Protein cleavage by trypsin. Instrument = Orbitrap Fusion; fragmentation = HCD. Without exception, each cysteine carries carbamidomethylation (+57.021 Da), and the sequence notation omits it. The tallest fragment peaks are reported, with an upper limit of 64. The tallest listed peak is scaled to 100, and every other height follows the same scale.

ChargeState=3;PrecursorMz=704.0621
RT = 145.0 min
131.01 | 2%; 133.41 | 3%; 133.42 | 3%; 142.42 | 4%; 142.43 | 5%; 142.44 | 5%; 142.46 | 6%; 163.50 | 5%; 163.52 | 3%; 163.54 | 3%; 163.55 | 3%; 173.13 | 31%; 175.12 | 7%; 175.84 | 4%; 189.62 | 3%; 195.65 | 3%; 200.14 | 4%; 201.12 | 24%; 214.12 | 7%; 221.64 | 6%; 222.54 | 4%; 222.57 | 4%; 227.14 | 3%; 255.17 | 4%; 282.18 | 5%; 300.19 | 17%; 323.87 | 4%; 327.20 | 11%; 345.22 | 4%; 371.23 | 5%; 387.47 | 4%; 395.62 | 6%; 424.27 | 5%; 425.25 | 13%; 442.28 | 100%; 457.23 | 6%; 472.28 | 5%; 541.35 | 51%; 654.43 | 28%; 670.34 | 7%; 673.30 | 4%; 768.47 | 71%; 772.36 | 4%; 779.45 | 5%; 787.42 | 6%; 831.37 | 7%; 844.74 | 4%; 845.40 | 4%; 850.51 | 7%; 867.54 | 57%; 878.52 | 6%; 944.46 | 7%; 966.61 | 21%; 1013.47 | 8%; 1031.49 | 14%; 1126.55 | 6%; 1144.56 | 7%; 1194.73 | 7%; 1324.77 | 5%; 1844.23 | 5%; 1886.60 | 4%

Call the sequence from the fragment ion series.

Charge 3+ and m/z 704.0621 put the neutral mass of the precursor at 2109.164 Da.

y-ion series, C-terminus onward, starting at 19.018 (water plus a proton):
y1 175.12: +156.10 = R
y3 345.22: +170.10 = a gap, perhaps A + V, or G + L/I
y4 442.28: +97.06 = P
y5 541.35: +99.07 = V
y6 654.43: +113.08 = L/I
y7 768.47: +114.04 = N
y8 867.54: +99.07 = V
y9 966.61: +99.07 = V
y11 1194.73: +228.12 = a gap, perhaps D + L/I, or E + V
Step from the final y ion to the whole peptide (MH+): 915.44 = a gap, not read here

With a proton (1.007) as the starting point, the b ladder from the N-terminus reads:
b2 201.12: +200.11 = a gap, perhaps L/I + S, or T + V
b3 300.19: +99.07 = V
b4 371.23: +71.04 = A
b5 472.28: +101.05 = T
b(n) 787.42: +315.14 = a gap, perhaps E + W
b(n) 1031.49: +244.07 = a gap, perhaps D + E, or M(+15.99) + P
b(n) 1144.56: +113.07 = L/I

b 787.42 plus y 1194.73 differs from the neutral mass plus two protons by 129.03 = E
b 1031.49 plus y 1194.73 differs from the neutral mass plus two protons by 115.04 = D

Sequence with mass gaps: <gap 200.11>VAT<gap 315.14>EDLVVNLVP<gap 170.10>R. Any L could be I.

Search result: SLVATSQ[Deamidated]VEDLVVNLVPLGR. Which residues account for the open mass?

200.11 = SL (calculated 200.116)
315.14 = SQ[Deamidated]V (calculated 315.143)
170.10 = LG (calculated 170.106)
Its calculated mass is 2109.168 Da, and the precursor gives 2109.164.

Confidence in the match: 95%
Assignments: a2 = 173.13 | y1 = 175.12 | b2 = 201.12 | int. VN = 214.12 | y4++ = 221.64 | b3-H2O = 282.18 | b3 = 300.19 | int. VNL = 327.20 | y3 = 345.22 | b4 = 371.23 | y4-NH3 = 425.25 | y4 = 442.28 | int. VEDL = 457.23 | b5 = 472.28 | y5 = 541.35 | y6 = 654.43 | b7-H2O = 670.34 | y7 = 768.47 | b8 = 787.42 | y8-NH3 = 850.51 | y8 = 867.54 | y9 = 966.61 | b10-H2O = 1013.47 | b10 = 1031.49 | b11-H2O = 1126.55 | b11 = 1144.56 | y11 = 1194.73